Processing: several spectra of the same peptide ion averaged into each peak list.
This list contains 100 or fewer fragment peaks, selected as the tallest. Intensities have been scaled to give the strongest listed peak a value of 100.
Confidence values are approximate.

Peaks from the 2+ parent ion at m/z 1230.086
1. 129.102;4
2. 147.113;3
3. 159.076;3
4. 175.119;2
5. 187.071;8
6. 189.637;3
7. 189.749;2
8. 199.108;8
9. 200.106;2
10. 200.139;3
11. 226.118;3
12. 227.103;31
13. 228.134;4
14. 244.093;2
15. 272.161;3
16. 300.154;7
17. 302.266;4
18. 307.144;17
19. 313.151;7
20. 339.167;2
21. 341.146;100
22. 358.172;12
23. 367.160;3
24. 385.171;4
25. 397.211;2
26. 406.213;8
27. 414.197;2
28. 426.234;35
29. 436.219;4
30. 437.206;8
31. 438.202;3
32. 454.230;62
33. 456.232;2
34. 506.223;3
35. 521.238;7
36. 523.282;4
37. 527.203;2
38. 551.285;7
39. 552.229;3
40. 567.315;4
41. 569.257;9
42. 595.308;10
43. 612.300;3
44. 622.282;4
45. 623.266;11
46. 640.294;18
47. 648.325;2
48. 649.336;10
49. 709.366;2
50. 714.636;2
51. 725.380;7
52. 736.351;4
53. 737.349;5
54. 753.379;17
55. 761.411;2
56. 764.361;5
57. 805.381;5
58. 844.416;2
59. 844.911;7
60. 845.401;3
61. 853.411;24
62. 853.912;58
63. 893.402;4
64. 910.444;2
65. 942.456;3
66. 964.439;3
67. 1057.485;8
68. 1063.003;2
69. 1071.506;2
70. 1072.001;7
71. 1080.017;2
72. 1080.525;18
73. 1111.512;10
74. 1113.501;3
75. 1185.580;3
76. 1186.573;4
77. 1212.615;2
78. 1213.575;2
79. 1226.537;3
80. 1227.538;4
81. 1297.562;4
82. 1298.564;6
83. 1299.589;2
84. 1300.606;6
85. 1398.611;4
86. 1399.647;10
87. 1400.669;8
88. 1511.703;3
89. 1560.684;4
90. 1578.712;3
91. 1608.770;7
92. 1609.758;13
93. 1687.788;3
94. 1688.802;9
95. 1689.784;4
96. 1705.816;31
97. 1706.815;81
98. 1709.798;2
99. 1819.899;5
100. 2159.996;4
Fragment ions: 147.113 = y1 +K, 307.144 = y2 +C[Carbamidomethyl], 406.213 = y3 +V, 521.238 = y4 +D, 649.336 = y5 +K, 764.361 = y6 +D, 893.402 = y7 +E, 964.439 = y8 +A, 1111.512 = y9 +F, 1226.537 = y10 +D, 1297.562 = y11 +A, 1398.611 = y12 +T, 1511.703 = y13 +L, 1608.770 = y14 +P, 1705.816 = y15 +P, 853.411 = y15(2+), 2159.996 = y19, 1080.525 = y19(2+), 187.071 = b2 +DA, 300.154 = b3 +I, 397.211 = b4 +P, 129.102 = y1-H2O, 640.294 = y11-H2O(2+), 1687.788 = y15-H2O, 1688.802 = y15-NH3, 844.416 = y15-H2O(2+), 844.911 = y15-NH3(2+), 1071.506 = y19-H2O(2+), 1072.001 = y19-NH3(2+), 623.266 = b6-H2O, 736.351 = b7-H2O, 159.076 = a2, 272.161 = a3, 595.308 = internal-PPLTAD, 845.401 = y15-NH3(2+) M+1, 1227.538 = y10 M+1, 1298.564 = y11 M+1, 1299.589 = y11 M+2, 1609.758 = y14 M+1, 1689.784 = y15-NH3 M+1
Leading candidate: DAIPEN[Deamidated]LPPLTADFAEDKDVC[Carbamidomethyl]K - 99%
Modifications: deamidation on N6 and carbamidomethylation on C21
Intensity explained: 33%
Cleavages seen: 18 of 21
Order not shown by the fragments: D1-A2, E5-L7

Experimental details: Sample source (organism): Escherichia coli. Acquired with HCD fragmentation.